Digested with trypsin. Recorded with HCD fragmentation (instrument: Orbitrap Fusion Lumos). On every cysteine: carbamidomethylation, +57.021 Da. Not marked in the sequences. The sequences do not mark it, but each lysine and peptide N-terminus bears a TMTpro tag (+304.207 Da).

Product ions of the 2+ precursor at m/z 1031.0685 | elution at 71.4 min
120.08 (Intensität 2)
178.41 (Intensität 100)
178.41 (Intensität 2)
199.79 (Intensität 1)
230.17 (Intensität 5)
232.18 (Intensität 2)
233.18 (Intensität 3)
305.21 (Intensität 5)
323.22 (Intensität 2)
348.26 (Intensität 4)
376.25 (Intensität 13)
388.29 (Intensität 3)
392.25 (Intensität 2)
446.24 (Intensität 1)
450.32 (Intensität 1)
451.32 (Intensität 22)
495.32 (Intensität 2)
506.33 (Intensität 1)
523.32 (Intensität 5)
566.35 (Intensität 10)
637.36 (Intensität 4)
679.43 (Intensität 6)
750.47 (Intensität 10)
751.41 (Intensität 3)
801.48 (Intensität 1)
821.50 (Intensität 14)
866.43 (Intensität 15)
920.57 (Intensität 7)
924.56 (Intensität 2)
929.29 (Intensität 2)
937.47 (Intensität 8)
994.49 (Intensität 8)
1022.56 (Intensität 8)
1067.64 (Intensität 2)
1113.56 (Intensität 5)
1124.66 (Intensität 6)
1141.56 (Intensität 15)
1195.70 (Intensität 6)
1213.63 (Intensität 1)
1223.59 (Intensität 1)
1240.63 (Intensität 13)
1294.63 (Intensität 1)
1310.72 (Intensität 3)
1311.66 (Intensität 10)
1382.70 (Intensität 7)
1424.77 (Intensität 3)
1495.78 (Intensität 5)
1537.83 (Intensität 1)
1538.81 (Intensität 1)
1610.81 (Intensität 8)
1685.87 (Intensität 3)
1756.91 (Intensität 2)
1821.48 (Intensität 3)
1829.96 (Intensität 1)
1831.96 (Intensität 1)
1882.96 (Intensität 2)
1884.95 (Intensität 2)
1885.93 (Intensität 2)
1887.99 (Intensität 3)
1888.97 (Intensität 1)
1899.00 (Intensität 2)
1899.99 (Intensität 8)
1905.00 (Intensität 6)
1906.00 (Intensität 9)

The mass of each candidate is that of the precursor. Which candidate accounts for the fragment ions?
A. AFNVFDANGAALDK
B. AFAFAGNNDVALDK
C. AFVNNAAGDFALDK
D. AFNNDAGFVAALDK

AFNNDAGFVAALDK, listed as D. Compare the matched b and y ions: 16 for A, 12 for B, 12 for C and 26 for D.

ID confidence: secure, 99%
Ion assignments:
* 120.08 = imm F
* 305.21 = intact tag
* 348.26 = a1
* 376.25 = b1
* 451.32 = y1
* 495.32 = a2
* 523.32 = b2
* 566.35 = y2
* 637.36 = b3
* 679.43 = y3
* 750.47 = y4
* 751.41 = b4
* 821.50 = y5
* 866.43 = b5
* 920.57 = y6
* 937.47 = b6
* 994.49 = b7
* 1022.56 = parent-NH3²⁺
* 1067.64 = y7
* 1113.56 = a8
* 1124.66 = y8
* 1141.56 = b8
* 1195.70 = y9
* 1223.59 = b9-NH3
* 1240.63 = b9
* 1294.63 = b10-NH3
* 1310.72 = y10
* 1311.66 = b10
* 1382.70 = b11
* 1424.77 = y11
* 1495.78 = b12
* 1538.81 = y12
* 1610.81 = b13
* 1685.87 = y13